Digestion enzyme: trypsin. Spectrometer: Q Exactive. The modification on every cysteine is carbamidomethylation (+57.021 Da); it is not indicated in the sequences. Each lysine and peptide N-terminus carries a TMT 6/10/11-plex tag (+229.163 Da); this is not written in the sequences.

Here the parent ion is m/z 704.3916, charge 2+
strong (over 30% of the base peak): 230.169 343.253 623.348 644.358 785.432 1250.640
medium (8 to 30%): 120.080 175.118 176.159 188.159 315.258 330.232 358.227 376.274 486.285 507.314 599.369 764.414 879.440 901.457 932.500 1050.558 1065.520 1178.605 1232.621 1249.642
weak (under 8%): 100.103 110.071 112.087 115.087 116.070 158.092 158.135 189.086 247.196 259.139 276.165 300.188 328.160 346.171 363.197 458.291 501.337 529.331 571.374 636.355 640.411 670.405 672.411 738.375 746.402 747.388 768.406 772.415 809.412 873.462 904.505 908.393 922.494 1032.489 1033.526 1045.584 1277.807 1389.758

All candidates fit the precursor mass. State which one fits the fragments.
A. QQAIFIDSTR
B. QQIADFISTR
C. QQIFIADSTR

Choice B, QQIADFISTR. Count the b and y ions that match: 10 for A, 15 for B and 10 for C.

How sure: 0.99
What each peak is:
175.12: y1
276.17: y2
363.20: y3
623.35: y5
738.38: y6
809.41: y7
922.49: y8
1050.56: y9
358.23: b1
486.29: b2
599.37: b3
670.41: b4
785.43: b5
932.50: b6
1045.58: b7
158.09: y1-17
259.14: y2-17
346.17: y3-17
1033.53: y9-17
768.41: b5-17
330.23: a1
458.29: a2
571.37: a3
904.51: a6
112.09: imm(R-17)
120.08: imm(F)
230.17: tag ion